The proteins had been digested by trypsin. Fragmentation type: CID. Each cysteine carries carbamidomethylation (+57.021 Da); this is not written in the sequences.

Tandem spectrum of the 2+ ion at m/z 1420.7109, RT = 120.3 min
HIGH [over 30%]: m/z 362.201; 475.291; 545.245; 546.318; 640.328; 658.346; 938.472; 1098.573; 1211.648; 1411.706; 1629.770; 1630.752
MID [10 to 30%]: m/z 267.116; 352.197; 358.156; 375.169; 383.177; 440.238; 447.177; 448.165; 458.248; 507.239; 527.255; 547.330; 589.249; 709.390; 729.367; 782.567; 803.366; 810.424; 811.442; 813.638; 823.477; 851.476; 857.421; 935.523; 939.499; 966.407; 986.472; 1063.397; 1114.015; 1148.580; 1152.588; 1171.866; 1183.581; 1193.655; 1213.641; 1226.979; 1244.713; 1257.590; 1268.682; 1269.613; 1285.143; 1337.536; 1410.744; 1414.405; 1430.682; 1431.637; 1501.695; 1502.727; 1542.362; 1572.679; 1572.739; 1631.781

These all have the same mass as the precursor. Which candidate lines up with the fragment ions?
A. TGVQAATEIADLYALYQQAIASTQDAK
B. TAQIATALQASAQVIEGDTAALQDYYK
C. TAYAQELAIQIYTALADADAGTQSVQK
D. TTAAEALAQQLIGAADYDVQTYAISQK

D
How many b and y ions match? 0 for A, 1 for B, 0 for C and 18 for D.

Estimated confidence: confident
Peak labels:
362.201 → y3
1098.573 → b11
1629.770 → y15
1211.648 → b12
658.346 → b7
938.472 → y8
640.328 → b7-H2O
545.245 → b6
1411.706 → p-H2O^2
546.318 → y5
475.291 → y4
729.367 → b8
1501.695 → y13
1430.682 → y12
1152.588 → y10
1572.739 → y14
1410.744 → b15
810.424 → y7
1193.655 → b12-H2O
1148.580 → y21^2
527.255 → b6-H2O
709.390 → y6
1268.682 → b13
857.421 → b9
458.248 → y4-NH3